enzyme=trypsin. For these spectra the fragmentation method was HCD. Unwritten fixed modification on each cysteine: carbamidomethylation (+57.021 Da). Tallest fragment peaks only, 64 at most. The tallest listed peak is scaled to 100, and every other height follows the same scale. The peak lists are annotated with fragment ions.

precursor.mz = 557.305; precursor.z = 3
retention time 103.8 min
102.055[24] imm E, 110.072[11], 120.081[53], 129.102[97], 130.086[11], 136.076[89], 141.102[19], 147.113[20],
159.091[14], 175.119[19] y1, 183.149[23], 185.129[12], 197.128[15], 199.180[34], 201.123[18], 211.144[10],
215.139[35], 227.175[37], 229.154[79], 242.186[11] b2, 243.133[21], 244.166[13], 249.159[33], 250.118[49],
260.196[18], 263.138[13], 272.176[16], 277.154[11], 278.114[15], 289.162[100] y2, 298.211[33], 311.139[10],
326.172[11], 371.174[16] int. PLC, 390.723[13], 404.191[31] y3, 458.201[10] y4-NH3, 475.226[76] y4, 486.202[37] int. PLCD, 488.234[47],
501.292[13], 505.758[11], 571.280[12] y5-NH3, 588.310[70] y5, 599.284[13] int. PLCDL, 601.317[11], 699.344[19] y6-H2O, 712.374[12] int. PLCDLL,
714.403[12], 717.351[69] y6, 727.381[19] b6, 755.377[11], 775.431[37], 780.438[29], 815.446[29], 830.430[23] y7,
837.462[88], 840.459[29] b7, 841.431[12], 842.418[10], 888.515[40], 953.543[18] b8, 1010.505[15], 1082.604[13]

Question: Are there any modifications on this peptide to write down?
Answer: No, there is none to report.

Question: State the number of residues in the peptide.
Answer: 14 residues.

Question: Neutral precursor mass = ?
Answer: 1668.893 Da, obtained as 3 × (m/z − 1.00728).

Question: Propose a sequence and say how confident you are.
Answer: IKPLCDLLEIADNR
Estimated probability: 99%

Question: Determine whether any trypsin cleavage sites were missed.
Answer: Missed sites: 0.

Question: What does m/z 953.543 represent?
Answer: That peak, m/z 953.543, is b8: the first 8 residues (IKPLCDLL), charge 1+.

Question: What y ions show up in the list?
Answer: y1, y2, y3, y4, y5, y6 and y7.

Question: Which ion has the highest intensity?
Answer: The ion y2 accounts for m/z 289.162: the last 2 residues (NR), charge 1+.